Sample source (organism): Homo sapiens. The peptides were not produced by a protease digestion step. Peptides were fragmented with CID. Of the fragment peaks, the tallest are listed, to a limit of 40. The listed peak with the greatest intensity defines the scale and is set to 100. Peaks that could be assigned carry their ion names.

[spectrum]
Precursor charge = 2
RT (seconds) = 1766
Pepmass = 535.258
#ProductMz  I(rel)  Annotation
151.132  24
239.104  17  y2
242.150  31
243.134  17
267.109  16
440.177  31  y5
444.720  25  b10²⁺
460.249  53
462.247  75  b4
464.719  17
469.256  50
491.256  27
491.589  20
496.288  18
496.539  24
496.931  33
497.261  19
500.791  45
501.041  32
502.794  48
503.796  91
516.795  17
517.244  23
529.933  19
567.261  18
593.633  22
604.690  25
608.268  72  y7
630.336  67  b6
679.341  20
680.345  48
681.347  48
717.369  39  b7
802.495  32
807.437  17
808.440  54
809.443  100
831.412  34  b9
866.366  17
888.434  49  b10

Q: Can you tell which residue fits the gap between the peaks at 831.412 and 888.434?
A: The step is 57.022; glycine (G) has residue mass 57.021 and matches it.

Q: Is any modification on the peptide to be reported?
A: Nope.

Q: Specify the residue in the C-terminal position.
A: Y = tyrosine.

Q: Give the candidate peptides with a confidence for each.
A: GRTFPASGGGY
Reliability: 99%